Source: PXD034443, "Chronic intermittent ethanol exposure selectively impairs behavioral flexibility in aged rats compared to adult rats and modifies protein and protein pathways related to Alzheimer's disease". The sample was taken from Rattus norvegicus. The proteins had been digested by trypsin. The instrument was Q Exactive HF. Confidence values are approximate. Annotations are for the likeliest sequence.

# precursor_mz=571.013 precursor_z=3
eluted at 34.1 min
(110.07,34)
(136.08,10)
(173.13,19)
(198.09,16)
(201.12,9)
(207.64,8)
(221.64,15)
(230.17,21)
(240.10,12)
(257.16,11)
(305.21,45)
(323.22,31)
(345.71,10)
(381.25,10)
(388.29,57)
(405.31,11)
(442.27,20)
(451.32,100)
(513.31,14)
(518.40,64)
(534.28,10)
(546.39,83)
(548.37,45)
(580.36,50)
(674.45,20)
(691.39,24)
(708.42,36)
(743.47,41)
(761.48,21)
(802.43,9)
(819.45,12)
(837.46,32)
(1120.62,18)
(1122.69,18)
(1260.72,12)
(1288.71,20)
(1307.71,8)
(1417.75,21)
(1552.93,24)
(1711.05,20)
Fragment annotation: [(451.32, "y1 +K(+304.21)"), (580.36, "y2 +E"), (708.42, "y3 +Q"), (837.46, "y4 +E"), (546.39, "b2 +K(+304.21)L"), (674.45, "b3 +Q"), (761.48, "b4 +S"), (381.25, "b4 2+"), (1260.72, "b8"), (691.39, "y3-NH3"), (345.71, "y3-H2O 2+"), (819.45, "y4-H2O"), (743.47, "b4-H2O"), (405.31, "a1"), (518.40, "a2"), (173.13, "internal SL-CO"), (201.12, "internal SL"), (305.21, "tag ion")]
Proposed peptide: K(+304.21)LQSLEQEK(+304.21) (95%)
Monoisotopic mass: 1710.0173 Da
Bonds covered: 7 of 8
Protein match: Neurabin-2 (Ppp1r9b, O35274)
Protein's organism: Rattus norvegicus